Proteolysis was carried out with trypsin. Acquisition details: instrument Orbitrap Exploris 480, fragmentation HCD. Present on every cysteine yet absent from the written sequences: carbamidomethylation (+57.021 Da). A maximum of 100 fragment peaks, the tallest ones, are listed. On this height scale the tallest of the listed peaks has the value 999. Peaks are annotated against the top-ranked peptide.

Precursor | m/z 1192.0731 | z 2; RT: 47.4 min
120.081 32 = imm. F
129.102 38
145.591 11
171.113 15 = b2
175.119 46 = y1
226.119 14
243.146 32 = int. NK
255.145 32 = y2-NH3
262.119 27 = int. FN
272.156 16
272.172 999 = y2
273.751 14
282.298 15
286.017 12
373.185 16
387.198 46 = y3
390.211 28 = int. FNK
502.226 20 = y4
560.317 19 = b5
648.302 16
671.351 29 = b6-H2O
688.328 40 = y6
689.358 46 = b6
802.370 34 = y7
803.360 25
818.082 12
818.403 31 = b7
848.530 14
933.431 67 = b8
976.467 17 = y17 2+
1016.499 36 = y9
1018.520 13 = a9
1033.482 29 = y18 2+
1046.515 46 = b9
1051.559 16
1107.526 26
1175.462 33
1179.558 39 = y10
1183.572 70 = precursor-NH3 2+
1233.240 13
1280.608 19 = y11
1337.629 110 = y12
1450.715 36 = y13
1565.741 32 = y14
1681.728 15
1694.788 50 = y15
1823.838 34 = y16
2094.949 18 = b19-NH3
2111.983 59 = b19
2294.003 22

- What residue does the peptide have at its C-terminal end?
  Arginine (R).

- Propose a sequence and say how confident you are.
  AVFNKEEDIGTYTINSVDDPR, probability 0.99

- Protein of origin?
  NmrA-like domain-containing protein (C6TET4, Glycine max), residues 188 to 208; the same sequence is also encoded elsewhere (other genes: 2).